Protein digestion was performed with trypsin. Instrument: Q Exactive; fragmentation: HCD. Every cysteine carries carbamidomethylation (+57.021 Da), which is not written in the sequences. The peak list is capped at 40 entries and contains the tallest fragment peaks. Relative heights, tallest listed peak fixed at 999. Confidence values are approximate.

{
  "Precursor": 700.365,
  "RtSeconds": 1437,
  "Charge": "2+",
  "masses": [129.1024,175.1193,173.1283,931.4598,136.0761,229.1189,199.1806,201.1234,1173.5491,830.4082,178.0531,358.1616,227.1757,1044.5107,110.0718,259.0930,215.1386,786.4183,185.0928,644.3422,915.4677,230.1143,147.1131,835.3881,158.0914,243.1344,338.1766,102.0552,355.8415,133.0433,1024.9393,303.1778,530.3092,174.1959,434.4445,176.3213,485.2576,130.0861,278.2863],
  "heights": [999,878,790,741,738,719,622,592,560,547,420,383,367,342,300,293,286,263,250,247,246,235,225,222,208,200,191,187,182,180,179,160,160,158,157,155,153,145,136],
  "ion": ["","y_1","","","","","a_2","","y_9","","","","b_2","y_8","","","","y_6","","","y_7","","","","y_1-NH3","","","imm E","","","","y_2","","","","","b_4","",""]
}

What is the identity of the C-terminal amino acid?
Arginine (R).

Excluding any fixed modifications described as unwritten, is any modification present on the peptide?
No modification to report.

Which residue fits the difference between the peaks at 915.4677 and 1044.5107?
The spacing of 129.0430 matches glutamate (E), whose residue mass is 129.0426.

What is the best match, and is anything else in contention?
ILEEENQQLQR (0.99)

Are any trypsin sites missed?
Missed cleavages: none.

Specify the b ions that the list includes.
b2 and b4.

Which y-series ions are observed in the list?
y1, y2, y6, y7, y8 and y9.